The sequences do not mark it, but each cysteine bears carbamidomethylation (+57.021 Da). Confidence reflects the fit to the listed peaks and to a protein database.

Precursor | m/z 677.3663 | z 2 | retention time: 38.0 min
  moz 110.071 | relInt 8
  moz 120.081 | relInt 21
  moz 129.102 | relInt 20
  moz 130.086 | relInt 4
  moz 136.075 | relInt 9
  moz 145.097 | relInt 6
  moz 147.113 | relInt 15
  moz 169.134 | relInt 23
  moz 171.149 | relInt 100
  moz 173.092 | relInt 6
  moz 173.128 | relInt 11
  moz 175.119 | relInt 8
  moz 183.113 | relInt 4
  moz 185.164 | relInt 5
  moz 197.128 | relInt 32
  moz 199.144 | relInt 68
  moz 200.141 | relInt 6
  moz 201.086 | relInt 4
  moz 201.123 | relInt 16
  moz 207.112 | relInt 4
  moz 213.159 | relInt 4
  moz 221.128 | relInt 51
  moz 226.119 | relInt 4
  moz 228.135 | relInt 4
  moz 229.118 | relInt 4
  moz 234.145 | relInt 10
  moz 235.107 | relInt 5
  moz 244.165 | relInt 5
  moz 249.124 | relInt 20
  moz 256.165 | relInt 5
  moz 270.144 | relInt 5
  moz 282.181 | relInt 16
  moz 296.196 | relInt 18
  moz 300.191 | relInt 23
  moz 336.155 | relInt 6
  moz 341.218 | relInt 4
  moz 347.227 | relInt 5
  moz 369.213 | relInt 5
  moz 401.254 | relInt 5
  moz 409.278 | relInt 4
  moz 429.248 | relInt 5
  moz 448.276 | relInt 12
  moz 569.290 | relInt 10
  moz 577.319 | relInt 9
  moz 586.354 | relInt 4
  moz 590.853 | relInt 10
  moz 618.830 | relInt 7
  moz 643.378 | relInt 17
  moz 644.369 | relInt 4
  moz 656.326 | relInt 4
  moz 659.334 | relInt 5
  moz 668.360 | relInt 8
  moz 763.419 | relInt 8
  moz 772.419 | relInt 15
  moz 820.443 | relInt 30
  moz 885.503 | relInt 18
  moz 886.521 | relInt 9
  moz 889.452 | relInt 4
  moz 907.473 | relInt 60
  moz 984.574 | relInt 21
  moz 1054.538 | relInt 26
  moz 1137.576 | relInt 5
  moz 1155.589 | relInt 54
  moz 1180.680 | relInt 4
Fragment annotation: 147.113 is y1+ +K, 234.145 is y2+ +S, 347.227 is y3+ +L, 448.276 is y4+ +T, 577.319 is y5+ +E, 763.419 is y7+ +SV, 820.443 is y8+ +G, 907.473 is y9+ +S, 1054.538 is y10+ +F, 1155.589 is y11+ +T, 199.144 is b2+ +VV, 300.191 is b3+ +T, 129.102 is y1-H2O+, 130.086 is y1-NH3+, 1137.576 is y11-H2O+, 569.290 is y11-H2O++, 618.830 is y12-H2O++, 282.181 is b3-H2O+, 429.248 is b4-H2O+, 171.149 is a2+, 668.360 is p-H2O++, 173.128 is int VT-CO, 183.113 is int VT-H2O, 201.123 is int VT, 207.112 is int FS-CO, 221.128 is int TF-CO, 229.118 is int VE, 235.107 is int FS, 249.124 is int TF, 336.155 is int TFS, 120.081 is F immonium
Possible identities:
  VVTFSGSVETLSK, probability 0.99
Share of listed intensity explained: 69%; Bond coverage: 10 of 12; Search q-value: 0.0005; Protein: Vitellogenin domain-containing protein (PSYICH_LOCUS4632, A0A9P0G871); Species: Psylliodes chrysocephalus; Precursor neutral mass: 1352.718 Da; Order taken from the database: S7-V8

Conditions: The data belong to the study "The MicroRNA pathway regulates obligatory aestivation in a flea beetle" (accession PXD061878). In terms of species, the sample is from Psylliodes chrysocephalus. Recorded for this sample: material: whole body, adult females (pool of 4). The proteins were cleaved with trypsin. Fragmentation by HCD; spectra measured on Q Exactive.